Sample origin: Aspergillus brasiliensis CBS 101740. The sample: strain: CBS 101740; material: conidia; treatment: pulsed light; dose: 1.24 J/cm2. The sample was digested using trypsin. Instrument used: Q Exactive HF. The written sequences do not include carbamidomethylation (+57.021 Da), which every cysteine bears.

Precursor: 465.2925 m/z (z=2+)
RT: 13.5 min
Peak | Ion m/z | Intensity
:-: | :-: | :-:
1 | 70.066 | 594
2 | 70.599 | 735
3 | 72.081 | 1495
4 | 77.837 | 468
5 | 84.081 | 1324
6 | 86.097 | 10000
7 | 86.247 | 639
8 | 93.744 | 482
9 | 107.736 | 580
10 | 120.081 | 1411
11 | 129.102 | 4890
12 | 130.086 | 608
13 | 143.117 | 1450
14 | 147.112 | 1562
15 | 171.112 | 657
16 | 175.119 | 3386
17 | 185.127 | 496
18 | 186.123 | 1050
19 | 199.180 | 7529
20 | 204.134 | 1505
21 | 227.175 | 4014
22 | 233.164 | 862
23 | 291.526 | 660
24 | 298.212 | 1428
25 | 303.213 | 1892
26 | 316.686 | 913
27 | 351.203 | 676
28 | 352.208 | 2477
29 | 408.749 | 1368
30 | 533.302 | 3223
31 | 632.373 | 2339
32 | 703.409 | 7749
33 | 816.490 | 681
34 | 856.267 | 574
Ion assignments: imm(V) 72.08, imm(K-NH3) 84.08, imm(L/I) 86.10, int(AV-CO) 143.12, int(AV) 171.11, y1 175.12, int(LA) 185.13, a2 199.18, b2 227.18, b3 298.21, y2 303.21, y5(2+) 316.69, y6(2+) 352.21, y7(2+) 408.75, y4 533.30, y5 632.37, y6 703.41, y7 816.49
Candidate peptides:
1) LLAVTEKR (confidence 99%)
PTMs: none; Formula: C41H76N12O12; Precursor error: -0.1 ppm; Matched intensity: 75%; Bond coverage: 6 of 7; Protein: Eukaryotic translation initiation factor 3 subunit I (TIF34, A0A1L9UVB5); Residues: 108-115; Protein's organism: Aspergillus brasiliensis; Order taken from the database: T5-E6